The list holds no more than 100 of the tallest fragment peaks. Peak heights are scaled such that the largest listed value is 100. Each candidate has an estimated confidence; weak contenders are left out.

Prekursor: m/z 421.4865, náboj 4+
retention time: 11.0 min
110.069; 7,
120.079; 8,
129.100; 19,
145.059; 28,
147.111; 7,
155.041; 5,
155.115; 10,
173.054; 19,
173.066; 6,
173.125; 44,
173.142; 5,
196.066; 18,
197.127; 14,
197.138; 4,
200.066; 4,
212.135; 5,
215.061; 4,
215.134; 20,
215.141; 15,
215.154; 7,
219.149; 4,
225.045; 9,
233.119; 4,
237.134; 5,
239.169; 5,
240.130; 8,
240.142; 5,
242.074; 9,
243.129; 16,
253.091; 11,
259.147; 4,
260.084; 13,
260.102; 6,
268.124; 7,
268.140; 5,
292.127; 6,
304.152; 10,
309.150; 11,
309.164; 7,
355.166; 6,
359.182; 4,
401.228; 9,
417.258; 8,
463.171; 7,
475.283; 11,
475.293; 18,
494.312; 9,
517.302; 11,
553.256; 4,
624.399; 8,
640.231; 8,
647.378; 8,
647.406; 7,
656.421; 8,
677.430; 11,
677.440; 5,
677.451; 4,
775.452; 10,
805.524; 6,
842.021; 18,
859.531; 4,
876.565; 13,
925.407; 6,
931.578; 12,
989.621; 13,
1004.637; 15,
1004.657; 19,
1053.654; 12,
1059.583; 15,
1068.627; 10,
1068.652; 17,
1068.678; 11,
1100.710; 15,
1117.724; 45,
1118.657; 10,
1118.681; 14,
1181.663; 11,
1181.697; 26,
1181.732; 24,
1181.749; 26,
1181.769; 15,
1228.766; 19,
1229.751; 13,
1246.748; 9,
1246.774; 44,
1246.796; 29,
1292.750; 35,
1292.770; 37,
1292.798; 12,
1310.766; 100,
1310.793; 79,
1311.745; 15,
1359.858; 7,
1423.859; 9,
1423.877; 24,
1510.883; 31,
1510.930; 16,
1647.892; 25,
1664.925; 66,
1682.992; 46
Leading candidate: DGSLELM(ox)VHRRLLK - strong
Mods: oxidation on M7; Formula: C72H127N23O21S; Precursor mass error: -7.6 ppm; Intensity explained: 32%; Bond coverage: 6 of 13; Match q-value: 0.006; Source protein: Lysosomal alpha-mannosidase (MAN2B1, O00754); Residues: 806-819; Protein's organism: Homo sapiens
Explained peaks:
* 1310.766 = y10
* 1117.724 = y9-CH4SO
* 1246.774 = y10-CH4SO
* 1292.770 = y10-H2O
* 1510.883 = y12
* 145.059 = a2
* 1181.732 = y9
* 173.054 = b2
* 129.100 = y1-H2O
* 475.293 = y11 3+
* 1068.652 = y8
* 1004.637 = y8-CH4SO
* 260.084 = b3
* 775.452 = y13-H2O 2+
* 1423.859 = y11
* 242.074 = b3-H2O
* 647.378 = y10-NH3 2+
* 110.069 = immonium H
* 1359.858 = y11-CH4SO
* 147.111 = y1
* 805.524 = y6-NH3
* 355.166 = b4-H2O
* 155.041 = b2-H2O

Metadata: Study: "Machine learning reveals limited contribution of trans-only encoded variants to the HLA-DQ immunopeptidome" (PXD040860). The biological source of the sample is Homo sapiens. Sample details: run type: fraction series; strain: IHW09060; material: HLA-homozygous B lymphoblastoid cells; medium: RPMI with 15% fetal bovine serum and sodium pyruvate; extract: HLA-DQ-bound peptides (SPVL3 antibody affinity eluate); fraction: RP-HPLC fraction 21. The peptides were analyzed without enzymatic digestion. The mass spectrometer was TripleTOF 5600.